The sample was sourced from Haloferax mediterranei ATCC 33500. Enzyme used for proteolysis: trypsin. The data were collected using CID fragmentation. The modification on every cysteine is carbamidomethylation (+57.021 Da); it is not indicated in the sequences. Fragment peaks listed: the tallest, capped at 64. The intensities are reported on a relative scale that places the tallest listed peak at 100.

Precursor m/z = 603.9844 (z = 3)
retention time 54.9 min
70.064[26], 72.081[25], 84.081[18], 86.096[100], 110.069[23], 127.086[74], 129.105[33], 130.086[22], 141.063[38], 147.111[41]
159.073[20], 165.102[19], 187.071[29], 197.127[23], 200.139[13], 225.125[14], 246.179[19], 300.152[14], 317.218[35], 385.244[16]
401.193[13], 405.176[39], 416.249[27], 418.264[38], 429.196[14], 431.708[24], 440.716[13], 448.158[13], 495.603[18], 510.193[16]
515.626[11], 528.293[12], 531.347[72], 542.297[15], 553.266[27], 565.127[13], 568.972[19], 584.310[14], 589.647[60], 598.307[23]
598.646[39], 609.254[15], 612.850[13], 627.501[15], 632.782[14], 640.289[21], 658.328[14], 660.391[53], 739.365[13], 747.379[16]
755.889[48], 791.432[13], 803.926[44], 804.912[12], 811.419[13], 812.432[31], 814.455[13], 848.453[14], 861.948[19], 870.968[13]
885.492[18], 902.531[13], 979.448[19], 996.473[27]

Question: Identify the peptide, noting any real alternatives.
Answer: ADLENHEVAK[+43.0058]ELTAVK
Estimated confidence: 90%

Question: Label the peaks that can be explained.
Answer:
86.096 L/I immonium
531.347 y5
660.391 y6
755.889 y13^2
803.926 y14-NH3^2
147.111 y1
405.176 b7^2
598.646 parent-NH3^3 M+1
418.264 y4
317.218 y3
812.432 y14^2
187.071 b2
416.249 y7^2
72.081 V immonium
110.069 H immonium
598.307 parent-NH3^3
130.086 y1-NH3
640.289 b11^2
159.073 a2
246.179 y2
979.448 b9
885.492 y8-NH3
84.081 K-NH3 immonium
747.379 b13^2
385.244 internal-LTAV
510.193 internal-ENHE
300.152 b3
429.196 b4
814.455 y7-NH3
902.531 y8

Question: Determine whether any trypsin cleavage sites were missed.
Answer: No missed sites.

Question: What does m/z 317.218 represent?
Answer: m/z 317.218 = y3; the last 3 residues (AVK), charge 1+.

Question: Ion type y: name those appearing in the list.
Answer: y1, y2, y3, y4, y5, y6, y7, y8, y13 and y14.